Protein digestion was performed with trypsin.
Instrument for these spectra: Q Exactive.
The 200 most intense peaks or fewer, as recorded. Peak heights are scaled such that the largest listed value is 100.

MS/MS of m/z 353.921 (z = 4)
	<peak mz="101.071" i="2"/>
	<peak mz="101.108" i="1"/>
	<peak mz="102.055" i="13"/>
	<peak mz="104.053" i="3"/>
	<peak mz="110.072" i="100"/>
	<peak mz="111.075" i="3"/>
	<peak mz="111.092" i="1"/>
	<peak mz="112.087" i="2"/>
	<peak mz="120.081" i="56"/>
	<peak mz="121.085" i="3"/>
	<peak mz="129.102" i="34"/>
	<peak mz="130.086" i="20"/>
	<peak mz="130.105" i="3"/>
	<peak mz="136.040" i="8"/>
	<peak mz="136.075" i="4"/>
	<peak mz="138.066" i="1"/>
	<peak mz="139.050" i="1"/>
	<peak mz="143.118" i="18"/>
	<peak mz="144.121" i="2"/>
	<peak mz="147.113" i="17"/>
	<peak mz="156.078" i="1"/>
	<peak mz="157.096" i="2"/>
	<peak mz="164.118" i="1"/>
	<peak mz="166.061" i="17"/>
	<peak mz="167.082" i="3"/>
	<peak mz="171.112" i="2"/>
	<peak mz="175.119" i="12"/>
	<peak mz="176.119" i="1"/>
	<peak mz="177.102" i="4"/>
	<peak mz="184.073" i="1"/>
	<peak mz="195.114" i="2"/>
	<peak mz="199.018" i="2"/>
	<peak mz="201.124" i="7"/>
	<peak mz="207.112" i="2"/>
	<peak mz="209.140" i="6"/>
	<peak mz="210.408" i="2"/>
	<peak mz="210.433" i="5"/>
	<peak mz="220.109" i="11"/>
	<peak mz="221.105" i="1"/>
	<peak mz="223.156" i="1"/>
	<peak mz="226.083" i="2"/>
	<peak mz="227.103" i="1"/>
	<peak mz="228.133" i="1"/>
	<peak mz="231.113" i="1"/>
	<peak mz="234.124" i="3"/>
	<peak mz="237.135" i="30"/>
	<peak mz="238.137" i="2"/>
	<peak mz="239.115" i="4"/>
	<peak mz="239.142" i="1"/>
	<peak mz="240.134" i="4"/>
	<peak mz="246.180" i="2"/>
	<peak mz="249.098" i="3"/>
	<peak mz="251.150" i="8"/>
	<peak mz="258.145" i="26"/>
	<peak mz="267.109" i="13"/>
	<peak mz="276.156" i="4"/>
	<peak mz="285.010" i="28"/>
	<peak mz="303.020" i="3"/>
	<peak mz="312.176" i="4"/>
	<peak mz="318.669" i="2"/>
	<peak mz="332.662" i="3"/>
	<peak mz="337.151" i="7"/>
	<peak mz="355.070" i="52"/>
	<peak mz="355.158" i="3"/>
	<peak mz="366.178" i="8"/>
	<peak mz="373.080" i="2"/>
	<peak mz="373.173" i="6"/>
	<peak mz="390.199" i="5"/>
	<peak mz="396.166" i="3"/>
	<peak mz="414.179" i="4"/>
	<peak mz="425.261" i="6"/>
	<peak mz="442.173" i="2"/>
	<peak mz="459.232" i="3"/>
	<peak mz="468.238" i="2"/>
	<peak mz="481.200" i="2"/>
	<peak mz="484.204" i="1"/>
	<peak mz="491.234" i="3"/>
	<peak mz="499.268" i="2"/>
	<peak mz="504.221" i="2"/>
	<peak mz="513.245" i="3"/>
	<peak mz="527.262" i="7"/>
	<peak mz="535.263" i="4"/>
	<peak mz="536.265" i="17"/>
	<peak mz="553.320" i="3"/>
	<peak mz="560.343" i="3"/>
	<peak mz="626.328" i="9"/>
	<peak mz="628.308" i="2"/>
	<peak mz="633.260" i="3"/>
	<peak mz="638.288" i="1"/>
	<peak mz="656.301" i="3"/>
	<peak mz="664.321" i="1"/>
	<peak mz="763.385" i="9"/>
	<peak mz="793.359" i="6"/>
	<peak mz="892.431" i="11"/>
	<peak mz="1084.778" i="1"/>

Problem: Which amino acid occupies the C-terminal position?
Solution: Lysine [K].

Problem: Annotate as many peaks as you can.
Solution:
147.113 y(1)+ +K
276.156 y(2)+ +E
390.199 y(3)+ +N
237.135 b(2)+ +VH
366.178 b(3)+ +E
513.245 b(4)+ +F
626.328 b(5)+ +L
763.385 b(6)+ +H
892.431 b(7)+ +E
129.102 y(1)-H2O+
130.086 y(1)-NH3+
258.145 y(2)-H2O+
373.173 y(3)-NH3+
633.260 y(5)-NH3+
209.140 a(2)+
223.156 internal LH-CO
239.115 internal HE-CO
249.098 internal HE-H2O
251.150 internal LH
267.109 internal HE
396.166 internal HEF-H2O
414.179 internal HEF
527.262 internal HEFL
101.108 imm K
102.055 imm E
104.053 imm M
110.072 imm H
120.081 imm F
111.075 imm H isotope
121.085 imm F isotope
130.105 y(1)-H2O+ isotope
238.137 b(2)+ isotope

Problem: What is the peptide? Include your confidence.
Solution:
1) VHEFLHEMNEK	99%

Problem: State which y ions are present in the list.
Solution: y1, y2 and y3.

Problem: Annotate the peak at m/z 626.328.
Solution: m/z 626.328 is identified as b(5)+, representing the first 5 residues (VHEFL), charge 1+.

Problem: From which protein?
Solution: Trehalose-6-phosphate hydrolase (treA, P39795), residues 232 to 242.

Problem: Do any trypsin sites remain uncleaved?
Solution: Zero missed sites.